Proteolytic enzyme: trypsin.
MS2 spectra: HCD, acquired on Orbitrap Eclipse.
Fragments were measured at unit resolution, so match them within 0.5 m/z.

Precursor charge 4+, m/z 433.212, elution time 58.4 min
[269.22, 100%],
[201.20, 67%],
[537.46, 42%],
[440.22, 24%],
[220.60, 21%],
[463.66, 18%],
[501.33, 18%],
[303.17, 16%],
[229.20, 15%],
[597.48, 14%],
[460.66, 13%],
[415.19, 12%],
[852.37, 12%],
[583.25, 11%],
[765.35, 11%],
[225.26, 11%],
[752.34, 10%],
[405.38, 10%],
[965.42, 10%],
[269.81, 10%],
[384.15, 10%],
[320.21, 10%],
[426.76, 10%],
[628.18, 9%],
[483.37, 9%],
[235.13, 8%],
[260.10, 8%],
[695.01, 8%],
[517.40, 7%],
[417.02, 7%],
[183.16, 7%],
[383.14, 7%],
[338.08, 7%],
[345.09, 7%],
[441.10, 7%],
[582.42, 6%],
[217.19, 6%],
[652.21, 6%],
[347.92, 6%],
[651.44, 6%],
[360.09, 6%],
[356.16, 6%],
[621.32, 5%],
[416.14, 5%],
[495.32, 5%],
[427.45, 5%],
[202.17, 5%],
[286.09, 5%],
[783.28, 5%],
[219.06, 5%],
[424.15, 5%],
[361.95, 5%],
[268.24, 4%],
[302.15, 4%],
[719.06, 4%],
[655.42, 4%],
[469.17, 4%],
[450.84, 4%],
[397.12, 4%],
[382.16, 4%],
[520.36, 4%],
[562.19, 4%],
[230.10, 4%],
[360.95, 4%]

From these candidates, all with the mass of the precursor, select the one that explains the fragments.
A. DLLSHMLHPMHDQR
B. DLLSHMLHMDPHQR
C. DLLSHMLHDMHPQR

Candidate B.

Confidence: very high
Matched peaks:
- y2, 303.17
- y3, 440.22
- y3^2+, 220.60
- y4, 537.46
- y4^2+, 269.22
- y5, 652.21
- y6, 783.28
- y7^2+, 460.66
- y8^2+, 517.40
- y9^2+, 583.25
- y10^2+, 651.44
- y11^2+, 695.01
- y11^3+, 463.66
- y12^3+, 501.33
- b2, 229.20
- b10^2+, 597.48
- y6-18, 765.35
- a2, 201.20
- y3 M+1, 441.10